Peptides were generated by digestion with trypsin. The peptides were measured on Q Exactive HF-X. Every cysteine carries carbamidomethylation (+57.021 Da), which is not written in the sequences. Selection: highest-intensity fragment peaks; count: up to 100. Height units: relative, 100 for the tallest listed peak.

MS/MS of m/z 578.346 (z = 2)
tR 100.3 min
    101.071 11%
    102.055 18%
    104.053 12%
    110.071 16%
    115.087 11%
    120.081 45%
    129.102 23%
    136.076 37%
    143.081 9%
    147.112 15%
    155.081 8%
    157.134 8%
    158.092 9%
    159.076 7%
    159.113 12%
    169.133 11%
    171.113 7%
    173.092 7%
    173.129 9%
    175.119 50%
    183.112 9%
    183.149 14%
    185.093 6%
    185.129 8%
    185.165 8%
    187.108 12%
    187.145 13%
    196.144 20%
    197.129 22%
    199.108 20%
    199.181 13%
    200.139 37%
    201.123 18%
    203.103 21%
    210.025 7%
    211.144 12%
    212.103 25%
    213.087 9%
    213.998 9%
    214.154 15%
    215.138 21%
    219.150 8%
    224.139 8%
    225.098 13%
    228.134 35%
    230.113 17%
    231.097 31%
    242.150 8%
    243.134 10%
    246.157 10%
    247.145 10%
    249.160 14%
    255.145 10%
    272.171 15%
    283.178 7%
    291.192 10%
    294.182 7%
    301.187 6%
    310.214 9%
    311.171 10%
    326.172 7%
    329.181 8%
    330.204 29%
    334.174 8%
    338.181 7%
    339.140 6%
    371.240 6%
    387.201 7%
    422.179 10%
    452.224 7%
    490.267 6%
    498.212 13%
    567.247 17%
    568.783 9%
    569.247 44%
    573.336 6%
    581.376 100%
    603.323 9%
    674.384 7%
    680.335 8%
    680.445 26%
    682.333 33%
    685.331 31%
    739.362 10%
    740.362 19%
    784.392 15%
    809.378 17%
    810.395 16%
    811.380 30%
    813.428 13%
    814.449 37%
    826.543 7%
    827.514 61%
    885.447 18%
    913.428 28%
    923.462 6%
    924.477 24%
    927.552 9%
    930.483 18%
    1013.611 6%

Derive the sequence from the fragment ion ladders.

In neutral form, the 2+ precursor at m/z 578.346 has a mass of 1154.677 Da.

y ladder, read from the C-terminal end, beginning with water plus a proton (19.018):
y1 175.119: +156.101 = R
y2 272.171: +97.052 = P
y3 371.240: +99.069 = V
y5 581.376: +210.136 = a gap consistent with L/I + P
y6 680.445: +99.069 = V
y7 827.514: +147.069 = F
y 1013.611: +186.097 = a gap consistent with W, or S + V
The last y ion falls 142.07 short of MH+, which corresponds to a gap consistent with A + A

The b series is read from the N-terminus and starts from a proton (1.007):
b2 143.081: +142.074 = a gap consistent with A + A
b3 230.113: +87.032 = S
b4 329.181: +99.068 = V

The steps fix {142.074}SVFV{210.136}VPR, where a mass stands for residues that they leave open.

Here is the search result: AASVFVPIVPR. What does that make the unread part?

- AA: calculated 142.074, observed 142.074
- PI: calculated 210.137, observed 210.136
The whole peptide comes to 1154.681 Da, against 1154.677 measured.

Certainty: 0.99
Assignments: 175.119 = y1+, 272.171 = y2+, 371.240 = y3+, 581.376 = y5+, 291.192 = y5++, 680.445 = y6+, 827.514 = y7+, 1013.611 = y9+, 143.081 = b2+, 230.113 = b3+, 329.181 = b4+, 158.092 = y1-NH3+, 255.145 = y2-NH3+, 212.103 = b3-H2O+, 311.171 = b4-H2O+, 115.087 = a2+, 301.187 = a4+, 310.214 = VPI internal, 334.174 = SVF internal, 120.081 = F immonium